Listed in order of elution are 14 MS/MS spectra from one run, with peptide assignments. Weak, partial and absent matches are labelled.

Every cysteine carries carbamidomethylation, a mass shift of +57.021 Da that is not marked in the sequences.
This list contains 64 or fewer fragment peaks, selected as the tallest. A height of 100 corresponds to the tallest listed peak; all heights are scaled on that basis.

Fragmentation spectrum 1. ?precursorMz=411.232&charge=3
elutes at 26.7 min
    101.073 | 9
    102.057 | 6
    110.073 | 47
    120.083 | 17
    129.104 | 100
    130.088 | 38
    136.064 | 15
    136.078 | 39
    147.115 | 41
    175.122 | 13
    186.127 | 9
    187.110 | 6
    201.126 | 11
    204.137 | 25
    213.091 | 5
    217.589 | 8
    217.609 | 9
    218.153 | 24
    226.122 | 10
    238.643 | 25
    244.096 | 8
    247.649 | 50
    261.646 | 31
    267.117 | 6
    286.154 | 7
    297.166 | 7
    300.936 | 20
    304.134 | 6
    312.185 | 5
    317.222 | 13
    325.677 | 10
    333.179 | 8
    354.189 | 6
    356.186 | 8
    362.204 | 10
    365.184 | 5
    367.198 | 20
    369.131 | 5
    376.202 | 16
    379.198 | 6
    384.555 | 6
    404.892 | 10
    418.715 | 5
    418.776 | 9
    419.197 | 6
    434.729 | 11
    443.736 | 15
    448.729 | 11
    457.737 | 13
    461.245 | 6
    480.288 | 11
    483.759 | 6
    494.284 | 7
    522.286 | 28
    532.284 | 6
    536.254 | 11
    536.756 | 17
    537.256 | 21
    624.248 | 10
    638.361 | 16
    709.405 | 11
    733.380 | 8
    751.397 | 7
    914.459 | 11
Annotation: y1 (147.115); y2 (204.137); y3 (317.222); y4 (480.288); y6 (638.361); y7 (709.405); b2 (286.154); b4 (522.286); b4^2 (261.646); b5^2 (297.166); b6^2 (325.677); b7 (751.397); b7^2 (376.202); b8 (914.459); b8^2 (457.737); y1-H2O (129.104); y1-NH3 (130.088); y2-H2O (186.127); y2-NH3 (187.110); b7-H2O (733.380); b7-H2O^2 (367.198); b8-H2O^2 (448.729); a1 (102.057); precursor-H2O^3 (404.892); immonium H (110.073); immonium Y (136.078)
Best candidate: ERVHAGTYLGK as its M+1 isotope, 99%
Matched intensity: 56%

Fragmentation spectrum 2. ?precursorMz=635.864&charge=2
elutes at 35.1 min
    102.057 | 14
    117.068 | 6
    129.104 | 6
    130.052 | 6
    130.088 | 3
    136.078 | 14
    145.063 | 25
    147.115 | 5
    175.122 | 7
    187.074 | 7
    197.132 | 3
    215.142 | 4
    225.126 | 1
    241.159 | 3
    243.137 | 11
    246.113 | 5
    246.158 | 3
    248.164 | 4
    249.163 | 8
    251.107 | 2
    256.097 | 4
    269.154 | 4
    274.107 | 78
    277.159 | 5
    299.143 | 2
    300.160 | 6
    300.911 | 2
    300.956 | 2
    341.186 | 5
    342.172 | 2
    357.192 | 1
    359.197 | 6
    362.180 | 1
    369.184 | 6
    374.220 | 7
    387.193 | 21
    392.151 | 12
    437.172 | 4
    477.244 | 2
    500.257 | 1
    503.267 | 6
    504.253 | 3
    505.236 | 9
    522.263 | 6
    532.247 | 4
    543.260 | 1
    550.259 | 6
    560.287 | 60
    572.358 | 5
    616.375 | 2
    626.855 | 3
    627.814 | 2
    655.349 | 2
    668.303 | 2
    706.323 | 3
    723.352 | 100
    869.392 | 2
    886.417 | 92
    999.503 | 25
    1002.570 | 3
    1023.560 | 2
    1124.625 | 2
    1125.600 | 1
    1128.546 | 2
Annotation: y1 (147.115); y2 (248.164); y6 (616.375); y9 (1002.570); b2 (269.154); b5 (655.349); b9 (1023.560); y1-H2O (129.104); y1-NH3 (130.088); a2 (241.159); precursor-H2O^2 (626.855); immonium E (102.057)
Best candidate: [+26.0157]-IEETRPLSATK, 40%; anything else, 60%

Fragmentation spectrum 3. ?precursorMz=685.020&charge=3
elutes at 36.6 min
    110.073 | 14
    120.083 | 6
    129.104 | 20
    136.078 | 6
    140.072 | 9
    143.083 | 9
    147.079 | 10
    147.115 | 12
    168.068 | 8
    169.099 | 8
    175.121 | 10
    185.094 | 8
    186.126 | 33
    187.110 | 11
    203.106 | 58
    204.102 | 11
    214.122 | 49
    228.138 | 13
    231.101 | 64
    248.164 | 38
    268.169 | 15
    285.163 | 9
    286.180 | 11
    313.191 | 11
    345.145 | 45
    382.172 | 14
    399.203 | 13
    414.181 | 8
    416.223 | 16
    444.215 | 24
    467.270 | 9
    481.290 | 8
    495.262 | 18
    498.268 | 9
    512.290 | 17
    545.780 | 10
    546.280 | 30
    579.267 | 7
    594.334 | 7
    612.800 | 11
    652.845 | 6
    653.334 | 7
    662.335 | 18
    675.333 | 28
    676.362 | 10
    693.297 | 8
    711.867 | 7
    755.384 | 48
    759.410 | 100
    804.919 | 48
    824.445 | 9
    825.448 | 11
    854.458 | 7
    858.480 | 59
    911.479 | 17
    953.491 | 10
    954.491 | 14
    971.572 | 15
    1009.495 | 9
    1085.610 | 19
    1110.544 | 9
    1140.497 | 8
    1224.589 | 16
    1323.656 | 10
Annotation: y1 (147.115); y2 (248.164); y5 (579.267); y9 (1009.495); y10 (1110.544); y11 (1224.589); y11^2 (612.800); y12 (1323.656); y12^2 (662.335); y13^2 (711.867); y14^2 (755.384); y15^2 (804.919); y16^2 (854.458); y17^2 (911.479); b2 (231.101); b3 (345.145); b4 (444.215); y1-H2O (129.104); y12-H2O^2 (653.334); a2 (203.106); a4 (416.223); VVS-H2O internal (268.169); VVS internal (286.180); NVV internal (313.191)
Best candidate: TENVVSVVNTSTNKTDDTK as its M+1 isotope, 99%
Matched intensity: 45%

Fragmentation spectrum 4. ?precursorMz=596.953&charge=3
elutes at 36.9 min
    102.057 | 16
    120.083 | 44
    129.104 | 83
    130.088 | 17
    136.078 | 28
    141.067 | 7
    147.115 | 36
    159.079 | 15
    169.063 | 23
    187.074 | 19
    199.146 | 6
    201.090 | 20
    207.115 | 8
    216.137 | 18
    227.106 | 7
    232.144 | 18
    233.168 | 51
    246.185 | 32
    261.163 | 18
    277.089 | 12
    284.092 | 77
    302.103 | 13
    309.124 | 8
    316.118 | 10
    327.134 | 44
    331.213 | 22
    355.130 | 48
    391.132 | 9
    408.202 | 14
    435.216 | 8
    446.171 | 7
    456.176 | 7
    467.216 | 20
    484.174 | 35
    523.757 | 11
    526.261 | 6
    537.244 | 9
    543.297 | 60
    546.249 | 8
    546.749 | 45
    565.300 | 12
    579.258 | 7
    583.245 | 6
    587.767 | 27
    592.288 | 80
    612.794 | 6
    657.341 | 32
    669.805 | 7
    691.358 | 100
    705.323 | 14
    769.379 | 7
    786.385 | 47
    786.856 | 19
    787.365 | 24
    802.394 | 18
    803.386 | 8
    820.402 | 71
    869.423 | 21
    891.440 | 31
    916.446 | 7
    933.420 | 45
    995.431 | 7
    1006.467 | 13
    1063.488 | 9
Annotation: y1 (147.115); y4 (526.261); y6 (769.379); y7 (916.446); y11^2 (669.805); y12^2 (705.323); y13^2 (786.856); b2 (216.137); y1-H2O (129.104); y1-NH3 (130.088); immonium F (120.083); immonium Y (136.078)
Best candidate: SKYADGSYFDKYTDK as its M+1 isotope, 90%
Matched intensity: 18%

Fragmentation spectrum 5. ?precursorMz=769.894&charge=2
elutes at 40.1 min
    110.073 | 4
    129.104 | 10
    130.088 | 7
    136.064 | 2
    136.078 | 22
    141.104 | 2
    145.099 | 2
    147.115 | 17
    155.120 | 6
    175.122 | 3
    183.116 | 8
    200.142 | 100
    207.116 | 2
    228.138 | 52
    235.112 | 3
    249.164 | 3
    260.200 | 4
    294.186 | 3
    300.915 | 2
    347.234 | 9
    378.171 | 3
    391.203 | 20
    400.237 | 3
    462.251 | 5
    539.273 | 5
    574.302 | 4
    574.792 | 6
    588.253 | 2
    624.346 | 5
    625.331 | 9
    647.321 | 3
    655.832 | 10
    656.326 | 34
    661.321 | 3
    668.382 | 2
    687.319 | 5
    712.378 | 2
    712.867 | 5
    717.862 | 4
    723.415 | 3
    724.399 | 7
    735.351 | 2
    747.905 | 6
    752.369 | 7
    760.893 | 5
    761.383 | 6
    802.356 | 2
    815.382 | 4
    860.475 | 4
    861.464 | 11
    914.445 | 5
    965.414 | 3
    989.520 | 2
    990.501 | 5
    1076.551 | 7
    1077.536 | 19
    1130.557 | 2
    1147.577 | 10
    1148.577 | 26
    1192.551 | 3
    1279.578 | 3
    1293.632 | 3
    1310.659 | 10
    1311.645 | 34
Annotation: y1 (147.115); y2 (260.200); y3 (347.234); y5 (625.331); y6 (724.399); y7 (861.464); y8 (990.501); y9 (1077.536); y9^2 (539.273); y10 (1148.577); y10^2 (574.792); y11 (1311.645); y11^2 (656.326); y12^2 (712.867); b2 (228.138); b3 (391.203); b7 (815.382); b8 (914.445); b10 (1192.551); b11 (1279.578); y1-H2O (129.104); y1-NH3 (130.088); y10-H2O (1130.557); y11-H2O (1293.632); y11-H2O^2 (647.321); a2 (200.142); precursor-NH3^2 (761.383); YA-CO internal (207.116); YA internal (235.112); VYN[+0.9840] internal (378.171); immonium H (110.073); immonium Y (136.078)
Best candidate: NIYASEHVYN[+0.9840]SIK, 98%
Matched intensity: 76%

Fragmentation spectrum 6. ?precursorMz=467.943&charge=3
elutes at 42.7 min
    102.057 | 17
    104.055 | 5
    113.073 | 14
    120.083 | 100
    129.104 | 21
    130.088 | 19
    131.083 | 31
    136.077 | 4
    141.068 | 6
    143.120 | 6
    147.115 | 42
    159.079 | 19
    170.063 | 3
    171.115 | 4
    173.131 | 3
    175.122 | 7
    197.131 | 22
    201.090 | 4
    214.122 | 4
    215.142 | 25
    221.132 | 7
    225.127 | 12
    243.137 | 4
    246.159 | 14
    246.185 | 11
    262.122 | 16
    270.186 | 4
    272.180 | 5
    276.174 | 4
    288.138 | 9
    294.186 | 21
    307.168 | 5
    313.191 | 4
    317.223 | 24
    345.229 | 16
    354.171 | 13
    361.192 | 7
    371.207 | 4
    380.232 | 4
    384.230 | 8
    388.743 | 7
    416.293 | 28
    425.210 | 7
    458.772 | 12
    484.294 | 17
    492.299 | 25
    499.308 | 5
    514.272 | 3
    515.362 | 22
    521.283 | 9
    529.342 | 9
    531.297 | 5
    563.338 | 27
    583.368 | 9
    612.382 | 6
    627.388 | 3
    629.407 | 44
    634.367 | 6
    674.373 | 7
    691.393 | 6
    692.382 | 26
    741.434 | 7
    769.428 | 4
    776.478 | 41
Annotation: y1 (147.115); y5 (529.342); b4 (499.308); b5 (612.382); b6 (741.434); y1-H2O (129.104); y1-NH3 (130.088); immonium E (102.057); immonium M (104.055)
Best candidate: LRQTLEMPATLK as its M+1 isotope, 70%; anything else, 30%

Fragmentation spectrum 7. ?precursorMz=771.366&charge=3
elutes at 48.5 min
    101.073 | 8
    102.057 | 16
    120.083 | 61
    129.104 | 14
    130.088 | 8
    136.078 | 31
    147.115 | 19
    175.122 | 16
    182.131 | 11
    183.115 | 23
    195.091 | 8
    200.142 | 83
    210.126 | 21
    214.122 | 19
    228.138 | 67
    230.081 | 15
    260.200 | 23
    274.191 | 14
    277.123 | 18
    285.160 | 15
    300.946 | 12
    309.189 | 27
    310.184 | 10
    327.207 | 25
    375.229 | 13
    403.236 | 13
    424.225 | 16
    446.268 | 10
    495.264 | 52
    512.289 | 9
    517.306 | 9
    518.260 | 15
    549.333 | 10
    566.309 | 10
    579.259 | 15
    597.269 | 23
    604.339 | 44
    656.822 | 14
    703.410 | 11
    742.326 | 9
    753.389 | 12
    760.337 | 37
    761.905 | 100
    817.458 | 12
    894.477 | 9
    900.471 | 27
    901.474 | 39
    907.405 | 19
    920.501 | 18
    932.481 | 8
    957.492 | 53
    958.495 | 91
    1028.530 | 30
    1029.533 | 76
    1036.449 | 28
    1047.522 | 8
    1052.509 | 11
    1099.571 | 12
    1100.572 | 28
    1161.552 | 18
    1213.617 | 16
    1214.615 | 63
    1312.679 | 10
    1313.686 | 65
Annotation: y1 (147.115); y2 (260.200); y3 (375.229); y4 (446.268); y5 (517.306); y6 (604.339); y7 (703.410); y8 (817.458); y9 (932.481); y11 (1161.552); b2 (195.091); b6 (597.269); b7 (760.337); b8 (907.405); b9 (1036.449); y1-H2O (129.104); y1-NH3 (130.088); b6-H2O (579.259); b7-H2O (742.326); immonium E (102.057); immonium F (120.083); immonium Y (136.078)
Best candidate: GHSESVYFEIDNDNVSAADIK as its M+2 isotope, 95%
Matched intensity: 27%

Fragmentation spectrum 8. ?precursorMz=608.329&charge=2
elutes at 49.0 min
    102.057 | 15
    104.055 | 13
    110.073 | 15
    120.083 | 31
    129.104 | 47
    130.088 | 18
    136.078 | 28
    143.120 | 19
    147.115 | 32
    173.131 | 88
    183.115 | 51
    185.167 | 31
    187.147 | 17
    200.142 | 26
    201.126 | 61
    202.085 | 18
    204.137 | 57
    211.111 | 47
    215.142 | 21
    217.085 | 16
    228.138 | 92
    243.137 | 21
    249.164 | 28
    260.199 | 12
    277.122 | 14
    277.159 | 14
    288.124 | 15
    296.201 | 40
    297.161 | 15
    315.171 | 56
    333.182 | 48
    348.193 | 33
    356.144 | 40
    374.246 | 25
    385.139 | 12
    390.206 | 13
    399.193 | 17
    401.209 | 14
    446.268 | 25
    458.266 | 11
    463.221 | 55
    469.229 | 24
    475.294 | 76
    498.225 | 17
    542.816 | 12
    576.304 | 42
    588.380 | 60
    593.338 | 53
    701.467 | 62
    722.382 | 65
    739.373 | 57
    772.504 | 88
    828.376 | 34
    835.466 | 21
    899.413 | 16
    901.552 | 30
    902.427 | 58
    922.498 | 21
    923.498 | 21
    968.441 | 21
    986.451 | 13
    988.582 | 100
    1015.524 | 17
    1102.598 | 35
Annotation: y1 (147.115); y3 (348.193); y4 (463.221); y5 (576.304); y6 (739.373); y8 (1015.524); b2 (201.126); y1-H2O (129.104); y1-NH3 (130.088); b2-H2O (183.115); b3-H2O (296.201); a2 (173.131); immonium Y (136.078)
Best candidate: LSIYYLN[+0.9840]NSK, 95%
Matched intensity: 26%

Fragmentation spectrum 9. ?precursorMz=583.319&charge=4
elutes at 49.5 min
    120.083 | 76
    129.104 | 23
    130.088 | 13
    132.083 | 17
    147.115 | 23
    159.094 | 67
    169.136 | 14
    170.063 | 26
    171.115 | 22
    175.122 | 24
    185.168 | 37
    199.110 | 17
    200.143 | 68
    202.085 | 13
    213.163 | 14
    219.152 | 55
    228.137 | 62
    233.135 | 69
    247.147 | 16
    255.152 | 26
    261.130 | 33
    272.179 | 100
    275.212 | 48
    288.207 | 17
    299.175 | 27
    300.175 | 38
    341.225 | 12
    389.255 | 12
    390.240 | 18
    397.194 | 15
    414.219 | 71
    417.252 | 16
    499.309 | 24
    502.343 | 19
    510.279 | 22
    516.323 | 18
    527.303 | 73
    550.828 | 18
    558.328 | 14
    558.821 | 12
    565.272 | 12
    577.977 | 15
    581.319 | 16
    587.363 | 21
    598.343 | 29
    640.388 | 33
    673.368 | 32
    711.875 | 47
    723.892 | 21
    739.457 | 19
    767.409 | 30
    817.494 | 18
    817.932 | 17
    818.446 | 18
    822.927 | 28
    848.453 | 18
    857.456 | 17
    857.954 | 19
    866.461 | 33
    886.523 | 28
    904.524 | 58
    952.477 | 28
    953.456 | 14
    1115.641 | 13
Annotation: y1 (147.115); y2 (275.212); y3 (390.240); y5 (640.388); y6 (739.457); y7 (886.523); y9 (1115.641); y11^2 (673.368); y12^2 (723.892); y13^2 (767.409); y14^2 (817.932); y15^2 (866.461); y15^3 (577.977); b2 (300.175); b3 (414.219); b4 (527.303); b5 (598.343); y1-H2O (129.104); y1-NH3 (130.088); y4-H2O^2 (255.152); y15-H2O^2 (857.456); y15-NH3^2 (857.954); b3-NH3 (397.194); b4-NH3 (510.279); b5-NH3 (581.319); a2 (272.179); a4 (499.309); PT-CO internal (171.115); VL-CO internal (185.168); PT internal (199.110); IN-CO internal (200.143); VL internal (213.163); FV-CO internal (219.152); IN internal (228.137); FV internal (247.147); NIA internal (299.175); INI internal (341.225); immonium F (120.083); immonium W (159.094)
Best candidate: WINIAPTSTTETQFVLHDKK as its M+1 isotope, 99%
Matched intensity: 69%

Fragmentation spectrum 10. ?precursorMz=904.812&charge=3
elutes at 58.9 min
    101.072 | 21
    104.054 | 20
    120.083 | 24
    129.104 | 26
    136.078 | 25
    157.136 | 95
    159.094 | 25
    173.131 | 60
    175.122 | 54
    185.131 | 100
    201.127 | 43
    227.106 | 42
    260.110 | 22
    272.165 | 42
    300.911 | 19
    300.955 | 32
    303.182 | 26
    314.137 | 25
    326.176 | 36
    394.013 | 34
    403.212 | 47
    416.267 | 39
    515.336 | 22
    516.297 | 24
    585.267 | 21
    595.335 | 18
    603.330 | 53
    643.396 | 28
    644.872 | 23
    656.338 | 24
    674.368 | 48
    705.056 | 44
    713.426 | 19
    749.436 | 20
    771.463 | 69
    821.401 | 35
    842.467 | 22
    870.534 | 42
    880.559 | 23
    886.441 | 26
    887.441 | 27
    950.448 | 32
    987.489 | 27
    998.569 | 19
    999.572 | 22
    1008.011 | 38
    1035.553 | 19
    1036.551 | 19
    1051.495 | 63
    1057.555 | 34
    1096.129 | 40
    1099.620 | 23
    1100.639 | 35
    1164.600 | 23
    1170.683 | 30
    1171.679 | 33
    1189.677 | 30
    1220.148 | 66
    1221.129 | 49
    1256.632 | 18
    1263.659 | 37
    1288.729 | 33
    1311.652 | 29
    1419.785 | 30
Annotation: y1 (175.122); y3 (403.212); y4 (516.297); y5 (603.330); y6 (674.368); y7 (821.401); y8 (950.448); y9 (1051.495); y10 (1164.600); b2 (201.127); b8 (749.436); b12 (1189.677); b12^2 (595.335); b13 (1288.729); b13^2 (644.872); b14 (1419.785); b12-H2O (1171.679); a2 (173.131); ASI internal (272.165); immonium Q (101.072); immonium M (104.054)
Best candidate: SLGGAIIHPTIEVMQLTEM[+15.9949]ASINNR as its M+1 isotope, 95%
Matched intensity: 34%

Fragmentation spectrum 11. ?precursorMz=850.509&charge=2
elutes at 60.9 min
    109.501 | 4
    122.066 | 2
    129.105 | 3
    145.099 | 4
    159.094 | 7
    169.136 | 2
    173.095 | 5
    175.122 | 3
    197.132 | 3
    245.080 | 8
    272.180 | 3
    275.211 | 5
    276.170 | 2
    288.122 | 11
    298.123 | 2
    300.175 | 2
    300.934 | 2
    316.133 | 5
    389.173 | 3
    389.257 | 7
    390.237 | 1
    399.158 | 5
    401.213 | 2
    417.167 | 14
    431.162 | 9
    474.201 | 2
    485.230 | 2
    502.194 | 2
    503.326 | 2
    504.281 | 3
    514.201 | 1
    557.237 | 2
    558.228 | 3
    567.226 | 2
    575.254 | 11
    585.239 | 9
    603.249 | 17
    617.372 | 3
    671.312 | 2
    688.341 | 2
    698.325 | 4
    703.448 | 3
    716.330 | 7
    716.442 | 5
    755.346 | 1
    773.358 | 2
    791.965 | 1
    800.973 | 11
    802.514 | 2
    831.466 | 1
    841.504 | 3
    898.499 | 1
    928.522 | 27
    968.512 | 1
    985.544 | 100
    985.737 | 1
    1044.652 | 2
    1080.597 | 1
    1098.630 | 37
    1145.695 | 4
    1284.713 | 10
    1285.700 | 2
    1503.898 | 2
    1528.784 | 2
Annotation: y2 (275.211); y3 (390.237); y4 (503.326); y6 (703.448); y7 (802.514); y9 (1044.652); y10 (1145.695); y15^2 (800.973); b2 (197.132); b9 (898.499); b11 (1098.630); y1-H2O (129.105); y15-H2O^2 (791.965); a2 (169.136); precursor-H2O^2 (841.504)
Best candidate: VPTGSLTELVTVLDKK, 90%
Matched intensity: 20%

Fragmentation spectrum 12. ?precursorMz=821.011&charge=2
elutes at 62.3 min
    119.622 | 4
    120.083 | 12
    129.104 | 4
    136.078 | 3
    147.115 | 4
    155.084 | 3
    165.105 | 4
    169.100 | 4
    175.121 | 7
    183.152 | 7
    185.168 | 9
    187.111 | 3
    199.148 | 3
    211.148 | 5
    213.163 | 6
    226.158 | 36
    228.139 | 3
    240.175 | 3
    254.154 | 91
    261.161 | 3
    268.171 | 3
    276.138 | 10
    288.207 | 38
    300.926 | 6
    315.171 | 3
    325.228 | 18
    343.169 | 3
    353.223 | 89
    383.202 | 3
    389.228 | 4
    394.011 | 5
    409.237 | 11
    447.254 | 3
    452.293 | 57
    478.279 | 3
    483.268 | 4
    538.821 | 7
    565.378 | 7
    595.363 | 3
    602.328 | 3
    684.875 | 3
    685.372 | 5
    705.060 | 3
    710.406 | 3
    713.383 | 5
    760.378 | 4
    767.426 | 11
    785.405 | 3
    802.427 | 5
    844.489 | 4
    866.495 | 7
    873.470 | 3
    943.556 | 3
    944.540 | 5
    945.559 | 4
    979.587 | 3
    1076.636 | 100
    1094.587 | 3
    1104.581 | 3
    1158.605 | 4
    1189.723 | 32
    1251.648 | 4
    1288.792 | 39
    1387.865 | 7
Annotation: y1 (175.121); y3 (409.237); y6 (710.406); y7 (767.426); y8 (866.495); y9 (979.587); y10 (1076.636); y10^2 (538.821); y11 (1189.723); y11^2 (595.363); y12 (1288.792); y13 (1387.865); b2 (254.154); b3 (353.223); b4 (452.293); b5 (565.378); a2 (226.158); a3 (325.228); LP-CO internal (183.152); LV-CO internal (185.168); VV internal (199.148); LP internal (211.148); LV internal (213.163)
Best candidate: [+26.0157]-NLVVLPIVGSTIPHR, 85%; anything else, 15%
Matched intensity: 74%

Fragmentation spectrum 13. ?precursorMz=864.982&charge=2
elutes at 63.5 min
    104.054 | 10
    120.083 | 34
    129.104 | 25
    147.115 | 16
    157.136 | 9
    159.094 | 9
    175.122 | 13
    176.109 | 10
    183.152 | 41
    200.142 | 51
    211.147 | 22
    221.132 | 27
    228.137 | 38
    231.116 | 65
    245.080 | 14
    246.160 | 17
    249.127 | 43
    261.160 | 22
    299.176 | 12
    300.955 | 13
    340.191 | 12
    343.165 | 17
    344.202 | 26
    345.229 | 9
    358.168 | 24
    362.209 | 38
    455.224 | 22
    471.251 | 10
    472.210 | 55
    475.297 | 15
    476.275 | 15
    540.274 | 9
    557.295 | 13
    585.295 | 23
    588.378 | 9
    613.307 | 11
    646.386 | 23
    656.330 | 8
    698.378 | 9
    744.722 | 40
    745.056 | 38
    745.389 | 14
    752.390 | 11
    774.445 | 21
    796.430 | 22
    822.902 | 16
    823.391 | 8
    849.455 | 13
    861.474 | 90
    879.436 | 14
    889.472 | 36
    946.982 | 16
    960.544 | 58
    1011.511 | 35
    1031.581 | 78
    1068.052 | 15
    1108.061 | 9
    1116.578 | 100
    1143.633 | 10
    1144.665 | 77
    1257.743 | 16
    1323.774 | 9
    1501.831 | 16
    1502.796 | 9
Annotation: y1 (175.122); y2 (246.160); y3 (345.229); y4 (476.275); y6 (646.386); y7 (774.445); y8 (861.474); y9 (960.544); y10 (1031.581); y11 (1144.665); y12 (1257.743); y14 (1501.831); b2 (228.137); b3 (343.165); b4 (472.210); b5 (585.295); b6 (698.378); b7-NH3 (752.390); a2 (200.142); QGL internal (299.176); LMV internal (344.202); IDE internal (358.168); IDEI internal (471.251); immonium M (104.054)
Best candidate: NIDEILAVSQGLMVAR, 99%
Matched intensity: 45%

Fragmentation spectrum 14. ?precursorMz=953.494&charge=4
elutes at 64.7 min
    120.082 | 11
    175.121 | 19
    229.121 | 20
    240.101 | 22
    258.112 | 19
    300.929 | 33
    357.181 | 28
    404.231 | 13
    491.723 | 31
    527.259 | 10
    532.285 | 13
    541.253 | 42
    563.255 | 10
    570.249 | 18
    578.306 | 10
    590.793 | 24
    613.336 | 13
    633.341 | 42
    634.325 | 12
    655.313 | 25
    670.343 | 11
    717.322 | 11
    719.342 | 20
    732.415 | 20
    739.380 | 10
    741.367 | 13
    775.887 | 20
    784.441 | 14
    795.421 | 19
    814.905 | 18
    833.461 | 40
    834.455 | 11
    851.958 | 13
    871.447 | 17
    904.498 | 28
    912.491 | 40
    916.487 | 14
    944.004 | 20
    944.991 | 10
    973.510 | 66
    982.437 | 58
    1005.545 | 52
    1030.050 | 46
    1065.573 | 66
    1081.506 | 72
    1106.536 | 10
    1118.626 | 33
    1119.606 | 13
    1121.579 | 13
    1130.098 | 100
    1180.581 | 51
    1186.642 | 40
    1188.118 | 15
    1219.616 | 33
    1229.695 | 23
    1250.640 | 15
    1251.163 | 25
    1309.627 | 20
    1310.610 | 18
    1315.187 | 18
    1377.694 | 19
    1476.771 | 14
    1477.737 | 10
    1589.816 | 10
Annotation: y1 (175.121); y10 (1219.616); y12 (1377.694); y14 (1589.816); y14^2 (795.421); y15^2 (851.958); y16^2 (916.487); y17^2 (973.510); y18^2 (1030.050); y19^2 (1065.573); y20^2 (1130.098); y21^2 (1186.642); y23^2 (1315.187); b6 (578.306); b10 (982.437); b10^2 (491.723); b11 (1081.506); b11^2 (541.253); b12 (1180.581); b12^2 (590.793); b13 (1309.627); b13^2 (655.313); b14^2 (719.342); b15^2 (775.887); y20-NH3^2 (1121.579); b24-H2O^2 (1251.163); VE internal (229.121); EQ-H2O internal (240.101); EQ internal (258.112); VEQ internal (357.181)
Best candidate: ALHGQASDSDVVEQLEAINEIIVSATAEKETQQER as its M+2 isotope, 90%
Matched intensity: 60%

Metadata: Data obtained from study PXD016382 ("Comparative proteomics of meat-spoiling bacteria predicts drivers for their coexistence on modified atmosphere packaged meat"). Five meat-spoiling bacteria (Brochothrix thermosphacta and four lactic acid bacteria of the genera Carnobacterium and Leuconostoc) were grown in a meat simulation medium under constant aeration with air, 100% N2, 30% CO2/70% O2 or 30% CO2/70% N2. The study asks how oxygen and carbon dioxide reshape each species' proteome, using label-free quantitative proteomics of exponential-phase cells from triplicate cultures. Conditions of this sample: material: bacterial cells; medium: meat simulation medium; time: exponential growth phase. Peptides were generated by digestion with trypsin. Spectra were recorded on Q Exactive HF-X using HCD fragmentation.